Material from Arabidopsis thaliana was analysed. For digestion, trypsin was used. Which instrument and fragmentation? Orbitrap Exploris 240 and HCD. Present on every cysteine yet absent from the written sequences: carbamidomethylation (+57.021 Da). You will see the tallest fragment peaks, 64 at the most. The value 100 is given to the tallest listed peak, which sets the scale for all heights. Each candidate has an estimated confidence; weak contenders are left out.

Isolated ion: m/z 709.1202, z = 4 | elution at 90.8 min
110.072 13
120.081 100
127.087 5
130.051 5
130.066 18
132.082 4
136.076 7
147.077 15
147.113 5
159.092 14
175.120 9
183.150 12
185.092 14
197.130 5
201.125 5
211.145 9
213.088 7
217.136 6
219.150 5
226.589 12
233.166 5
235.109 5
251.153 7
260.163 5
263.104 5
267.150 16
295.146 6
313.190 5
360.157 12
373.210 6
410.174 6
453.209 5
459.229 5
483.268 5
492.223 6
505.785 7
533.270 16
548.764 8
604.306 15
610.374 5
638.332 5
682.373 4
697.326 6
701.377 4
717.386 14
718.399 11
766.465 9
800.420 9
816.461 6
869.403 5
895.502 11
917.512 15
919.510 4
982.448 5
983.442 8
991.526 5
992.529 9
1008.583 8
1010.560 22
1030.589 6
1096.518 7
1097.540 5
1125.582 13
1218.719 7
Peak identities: imm(F) 120.081 | a2 185.092 | imm(W) 159.092 | imm(H) 110.072 | b3 360.157 | y8 895.502 | y7 766.465 | y9 1008.583 | y11 1218.719 | b2 213.088 | imm(Y) 136.076 | y1 147.113 | b4 459.229 | y4 483.268
Interpretation: DPFVEYGGHWWLQPLLEGLLHAQK (90%)
Modifications: none | Monoisotopic mass: 2832.4388 Da | Bond coverage: 9 of 23 | Measured neutral mass: 2832.452 Da
Probable co-eluting peptide: HLSDPFGNNLLTVIAGTAER [z=3] - y1 175.120 | b2 251.153 | b4 453.209 | y5 533.270 | y6 604.306 | y7 717.386 | y8 816.461 | y9 917.512 | b9 982.448 | y10 1030.589